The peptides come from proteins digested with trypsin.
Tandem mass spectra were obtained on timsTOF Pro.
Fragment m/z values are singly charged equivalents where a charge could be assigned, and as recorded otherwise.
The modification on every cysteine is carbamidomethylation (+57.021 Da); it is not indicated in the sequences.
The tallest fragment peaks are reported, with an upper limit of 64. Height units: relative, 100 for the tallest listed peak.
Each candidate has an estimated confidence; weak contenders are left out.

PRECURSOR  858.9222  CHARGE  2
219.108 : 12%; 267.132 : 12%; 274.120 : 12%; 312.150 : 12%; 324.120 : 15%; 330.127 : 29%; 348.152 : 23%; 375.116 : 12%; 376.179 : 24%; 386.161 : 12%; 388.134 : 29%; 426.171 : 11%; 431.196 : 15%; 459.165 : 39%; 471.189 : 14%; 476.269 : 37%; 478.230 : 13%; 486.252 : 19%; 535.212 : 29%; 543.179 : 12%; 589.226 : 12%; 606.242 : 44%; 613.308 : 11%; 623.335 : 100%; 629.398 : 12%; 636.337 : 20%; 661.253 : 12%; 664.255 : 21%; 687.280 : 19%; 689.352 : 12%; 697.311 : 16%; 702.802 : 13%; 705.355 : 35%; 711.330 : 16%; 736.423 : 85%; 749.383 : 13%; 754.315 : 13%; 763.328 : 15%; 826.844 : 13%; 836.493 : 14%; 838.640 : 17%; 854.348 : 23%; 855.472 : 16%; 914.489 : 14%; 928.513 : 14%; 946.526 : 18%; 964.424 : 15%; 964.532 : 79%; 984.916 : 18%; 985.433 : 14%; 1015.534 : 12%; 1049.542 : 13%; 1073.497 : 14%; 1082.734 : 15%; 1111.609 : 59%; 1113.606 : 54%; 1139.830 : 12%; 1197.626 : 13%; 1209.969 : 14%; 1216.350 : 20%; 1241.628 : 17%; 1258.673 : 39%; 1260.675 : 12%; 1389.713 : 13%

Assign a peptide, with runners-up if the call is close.
- AEEEFFEVIFSELK, probability 99%

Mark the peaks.
b3 (330.127), int EEE (388.134), b4 (459.165), y4 (476.269), b5 (606.242), y5 (623.335), y6 (736.423), y8-H2O (946.526), y8 (964.532), y9 (1111.609), y10-NH3 (1241.628), y10 (1258.673)

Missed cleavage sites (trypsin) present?
It has none.

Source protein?
Dynein axonemal intermediate chain 2 (Dnai2, A2AC93), residues 548 to 561.

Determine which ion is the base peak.
The peak at m/z 623.335 comes from y5, that is, the last 5 residues (FSELK), charge 1+.